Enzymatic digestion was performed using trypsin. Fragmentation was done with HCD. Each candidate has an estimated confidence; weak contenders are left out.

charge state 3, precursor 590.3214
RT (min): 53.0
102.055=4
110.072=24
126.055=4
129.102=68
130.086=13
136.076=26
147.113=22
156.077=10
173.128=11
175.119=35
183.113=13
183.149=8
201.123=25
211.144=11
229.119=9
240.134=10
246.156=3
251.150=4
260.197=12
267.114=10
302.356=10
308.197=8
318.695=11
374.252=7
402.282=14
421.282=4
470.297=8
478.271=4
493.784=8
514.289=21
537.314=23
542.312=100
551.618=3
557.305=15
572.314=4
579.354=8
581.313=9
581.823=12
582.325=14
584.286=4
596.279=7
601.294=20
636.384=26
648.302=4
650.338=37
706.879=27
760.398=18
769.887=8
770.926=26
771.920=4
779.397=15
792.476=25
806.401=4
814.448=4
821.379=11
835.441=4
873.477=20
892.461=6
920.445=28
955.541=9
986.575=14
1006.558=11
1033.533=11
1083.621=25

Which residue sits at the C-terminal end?
Arginine, symbol R.

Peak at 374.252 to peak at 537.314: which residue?
The observed gap, 163.062, agrees with the residue mass of tyrosine (Y), 163.063.

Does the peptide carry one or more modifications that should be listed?
No, none to report.

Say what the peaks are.
imm E	102.055
imm Y	136.076
y1	175.119
a2	201.123
b2	229.119
y2	246.156
y5^2+	318.695
y3	374.252
b4	470.297
y8^2+	478.271
y14^3+	514.289
y4	537.314
y10^2+	557.305
y5	636.384
y12^2+	650.338
y13^2+	706.879
y14^2+	770.926
y7	792.476
y15^2+	835.441
y8	955.541

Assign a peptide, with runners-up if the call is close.
VEKIGEGTYGVVYKAR
Confidence in the match: 99%